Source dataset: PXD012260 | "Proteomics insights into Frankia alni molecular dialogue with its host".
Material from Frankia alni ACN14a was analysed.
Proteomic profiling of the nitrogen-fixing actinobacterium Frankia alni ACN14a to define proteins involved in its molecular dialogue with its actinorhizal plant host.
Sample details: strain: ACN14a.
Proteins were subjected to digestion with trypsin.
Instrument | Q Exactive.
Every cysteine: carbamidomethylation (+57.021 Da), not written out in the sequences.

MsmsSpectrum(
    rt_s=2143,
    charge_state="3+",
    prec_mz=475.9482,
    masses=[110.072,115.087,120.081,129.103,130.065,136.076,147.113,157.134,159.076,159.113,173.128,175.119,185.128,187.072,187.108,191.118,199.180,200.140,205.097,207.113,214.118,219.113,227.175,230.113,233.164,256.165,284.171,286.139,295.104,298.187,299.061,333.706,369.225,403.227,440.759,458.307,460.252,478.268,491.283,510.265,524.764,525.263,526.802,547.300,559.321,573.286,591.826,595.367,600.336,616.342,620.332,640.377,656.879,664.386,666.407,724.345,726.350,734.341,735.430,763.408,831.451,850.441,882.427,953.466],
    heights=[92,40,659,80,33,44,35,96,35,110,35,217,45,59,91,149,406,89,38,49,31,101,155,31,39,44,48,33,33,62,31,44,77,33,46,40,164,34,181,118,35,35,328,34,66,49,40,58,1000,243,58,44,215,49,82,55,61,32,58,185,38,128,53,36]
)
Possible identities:
  ILFATQAGVRPPR (confidence 99%)
Formula: C65H108N20O16 | Backbone bonds with an ion: 7 of 12 | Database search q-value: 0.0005 | From protein: GTPase Der (der, Q0RNI4) | Residues: 440-452
Identified fragments: 120.081 (Imm-F) | 175.119 (y1) | 191.118 (int. FA-CO) | 199.180 (a2) | 219.113 (int. FA) | 227.175 (b2) | 230.113 (int. TQ) | 369.225 (y3) | 440.759 (y8++) | 491.283 (y9++) | 526.802 (y10++) | 591.826 (y11-NH3++) | 600.336 (y11++) | 656.879 (y12++) | 664.386 (y6-NH3) | 735.430 (y7-NH3)
Likely also present: VSFGVGVER (2+, m/z 475.26): 187.108 (b2) | 403.227 (y3) | 460.252 (y4) | 559.321 (y5) | 616.342 (y6) | 763.408 (y7) | 850.441 (y8)